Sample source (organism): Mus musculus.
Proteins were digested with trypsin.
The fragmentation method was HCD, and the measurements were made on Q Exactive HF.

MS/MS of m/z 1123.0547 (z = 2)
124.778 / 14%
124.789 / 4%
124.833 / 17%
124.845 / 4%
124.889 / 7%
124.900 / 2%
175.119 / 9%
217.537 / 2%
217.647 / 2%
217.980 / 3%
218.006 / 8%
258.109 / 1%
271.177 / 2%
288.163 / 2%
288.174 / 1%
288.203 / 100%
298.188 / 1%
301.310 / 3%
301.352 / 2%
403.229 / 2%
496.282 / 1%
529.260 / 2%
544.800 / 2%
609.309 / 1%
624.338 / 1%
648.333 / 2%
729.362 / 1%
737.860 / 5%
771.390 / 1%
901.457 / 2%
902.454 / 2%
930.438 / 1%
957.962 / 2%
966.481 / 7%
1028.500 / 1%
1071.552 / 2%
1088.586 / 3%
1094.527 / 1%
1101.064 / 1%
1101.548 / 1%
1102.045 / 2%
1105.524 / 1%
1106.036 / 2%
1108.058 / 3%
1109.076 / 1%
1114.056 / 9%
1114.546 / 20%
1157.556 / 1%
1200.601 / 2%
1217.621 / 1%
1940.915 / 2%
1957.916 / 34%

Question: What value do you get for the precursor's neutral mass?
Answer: 2244.095 Da, found by subtracting 1.00728 from the m/z and multiplying the difference by 2.

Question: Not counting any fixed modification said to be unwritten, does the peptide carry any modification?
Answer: Nope.

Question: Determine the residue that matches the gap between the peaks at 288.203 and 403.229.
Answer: For a gap of 115.026, the match is aspartate (D), with residue mass 115.027.

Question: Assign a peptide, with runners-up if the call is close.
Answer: {"AIEQSIEQEEGLNRSSADLR": "near certain, 99%"}

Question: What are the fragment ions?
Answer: 175.119 (y1), 288.203 (y2), 403.229 (y3), 648.333 (y6), 1088.586 (y10), 544.800 (y10(2+)), 1217.621 (y11), 609.309 (y11(2+)), 737.860 (y13(2+)), 902.454 (y16(2+)), 966.481 (y17(2+)), 529.260 (b5), 771.390 (b7), 1028.500 (b9), 1957.916 (b18), 271.177 (y2-17), 901.457 (y8-17), 1071.552 (y10-17), 1200.601 (y11-17), 729.362 (y13-17(2+)), 957.962 (y17-17(2+)), 624.338 (b6-18), 1940.915 (b18-17), 1114.056 (precursor-18(2+)), 1114.546 (precursor-17(2+)), 258.109 (internal EQ)